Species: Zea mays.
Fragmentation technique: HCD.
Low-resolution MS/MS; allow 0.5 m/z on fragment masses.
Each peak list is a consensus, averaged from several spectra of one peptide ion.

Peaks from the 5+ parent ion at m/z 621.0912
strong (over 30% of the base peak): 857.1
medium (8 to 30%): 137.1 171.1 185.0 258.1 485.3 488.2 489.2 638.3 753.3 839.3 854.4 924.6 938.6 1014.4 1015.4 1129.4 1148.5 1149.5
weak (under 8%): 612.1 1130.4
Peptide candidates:
#1 IDHAKPLVISHNGASGDYPDC[Carbamidomethyl]TDQAYEK [high, 90%]
Modified residues: carbamidomethylation on C21
Molecular formula: C133H201N37O47S
Monoisotopic mass: 3100.4196 Da
Backbone bonds with an ion: 7 of 27
Residues whose order the peaks leave open: I1-D17, Q24-K28
Assigned peaks: 857.1 is b17^2+ | 753.3 is y6 | 938.6 is b18^2+ | 854.4 is y7 | 1014.4 is y8 | 258.1 is y2-H2O | 638.3 is y5 | 1129.4 is y9 | 485.3 is b14^3+ or b9-H2O^2+ | 1015.4 is y8 isotope | 1130.4 is y9 isotope